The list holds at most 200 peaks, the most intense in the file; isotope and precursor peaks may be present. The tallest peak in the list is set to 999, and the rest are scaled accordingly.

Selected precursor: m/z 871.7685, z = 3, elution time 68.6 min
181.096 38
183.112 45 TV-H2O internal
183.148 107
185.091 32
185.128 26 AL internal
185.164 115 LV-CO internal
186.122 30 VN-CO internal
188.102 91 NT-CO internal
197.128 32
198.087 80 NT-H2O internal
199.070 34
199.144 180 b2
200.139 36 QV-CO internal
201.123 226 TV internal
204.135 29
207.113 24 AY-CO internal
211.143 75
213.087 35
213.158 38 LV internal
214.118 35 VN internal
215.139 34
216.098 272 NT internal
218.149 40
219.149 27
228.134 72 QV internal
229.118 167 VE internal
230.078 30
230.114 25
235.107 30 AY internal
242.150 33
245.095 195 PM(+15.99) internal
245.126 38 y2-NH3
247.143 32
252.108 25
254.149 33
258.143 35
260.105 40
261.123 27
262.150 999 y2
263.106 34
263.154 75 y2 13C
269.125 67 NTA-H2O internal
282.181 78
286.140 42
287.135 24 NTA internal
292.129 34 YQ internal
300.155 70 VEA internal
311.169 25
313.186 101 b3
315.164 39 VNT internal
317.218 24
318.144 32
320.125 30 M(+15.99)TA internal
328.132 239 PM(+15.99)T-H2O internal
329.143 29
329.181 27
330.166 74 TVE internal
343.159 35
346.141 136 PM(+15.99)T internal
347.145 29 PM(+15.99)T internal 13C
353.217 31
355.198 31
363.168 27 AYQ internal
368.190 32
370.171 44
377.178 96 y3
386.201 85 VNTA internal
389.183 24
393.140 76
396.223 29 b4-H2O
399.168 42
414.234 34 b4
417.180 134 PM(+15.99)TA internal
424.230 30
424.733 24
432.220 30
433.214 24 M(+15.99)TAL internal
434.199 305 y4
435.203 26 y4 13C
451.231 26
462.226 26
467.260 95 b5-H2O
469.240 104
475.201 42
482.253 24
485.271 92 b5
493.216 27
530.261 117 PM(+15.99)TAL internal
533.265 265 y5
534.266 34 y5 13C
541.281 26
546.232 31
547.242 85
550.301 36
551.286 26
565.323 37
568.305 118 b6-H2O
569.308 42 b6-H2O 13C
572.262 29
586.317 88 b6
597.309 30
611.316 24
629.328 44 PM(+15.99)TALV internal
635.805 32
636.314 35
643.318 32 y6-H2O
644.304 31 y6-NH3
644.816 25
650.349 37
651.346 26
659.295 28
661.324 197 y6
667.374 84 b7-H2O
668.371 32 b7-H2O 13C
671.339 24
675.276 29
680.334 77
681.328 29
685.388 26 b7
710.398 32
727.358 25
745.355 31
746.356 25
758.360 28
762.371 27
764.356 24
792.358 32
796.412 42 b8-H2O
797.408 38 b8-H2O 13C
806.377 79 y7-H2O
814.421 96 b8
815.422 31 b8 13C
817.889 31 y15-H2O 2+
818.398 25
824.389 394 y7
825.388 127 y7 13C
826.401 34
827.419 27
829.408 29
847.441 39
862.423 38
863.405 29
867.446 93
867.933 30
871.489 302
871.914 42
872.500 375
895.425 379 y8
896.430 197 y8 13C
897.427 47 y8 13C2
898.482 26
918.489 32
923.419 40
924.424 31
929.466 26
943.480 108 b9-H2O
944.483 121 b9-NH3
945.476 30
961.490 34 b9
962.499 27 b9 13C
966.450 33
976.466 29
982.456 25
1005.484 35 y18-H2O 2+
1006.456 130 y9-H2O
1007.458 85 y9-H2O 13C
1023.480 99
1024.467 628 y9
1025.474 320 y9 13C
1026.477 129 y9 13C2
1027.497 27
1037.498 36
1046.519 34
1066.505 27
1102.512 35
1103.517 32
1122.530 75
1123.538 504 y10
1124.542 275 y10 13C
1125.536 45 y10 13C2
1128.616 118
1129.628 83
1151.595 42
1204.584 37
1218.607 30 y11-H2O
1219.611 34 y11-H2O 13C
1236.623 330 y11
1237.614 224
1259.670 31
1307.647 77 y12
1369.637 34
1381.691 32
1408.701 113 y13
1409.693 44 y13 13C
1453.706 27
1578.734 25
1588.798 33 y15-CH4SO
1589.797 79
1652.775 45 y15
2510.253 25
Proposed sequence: VVNTATVEFPM(+15.99)TALVEAYQVGN(+0.98)SR
Estimated confidence: 95%
Molecular formula: C114H181N29O39S
Theoretical neutral mass: 2612.2792 Da
Error: +1.7 ppm
Source protein: Uncharacterized protein (PTTT1_LOCUS37578, A0A8J9SBM9)
Location: 221-244
Organism: Phaeodactylum tricornutum
Order taken from the database: P10-M11, S23-R24

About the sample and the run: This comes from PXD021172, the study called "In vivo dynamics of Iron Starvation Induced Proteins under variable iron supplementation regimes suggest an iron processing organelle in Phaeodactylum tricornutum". The biological source of the sample is Phaeodactylum tricornutum. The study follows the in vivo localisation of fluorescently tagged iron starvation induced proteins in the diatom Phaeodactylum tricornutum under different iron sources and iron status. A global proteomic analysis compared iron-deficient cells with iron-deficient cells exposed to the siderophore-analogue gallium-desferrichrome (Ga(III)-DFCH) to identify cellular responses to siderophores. Recorded for this sample: material: cells. Protein digestion was performed with trypsin. Analysis was carried out on Q Exactive Plus.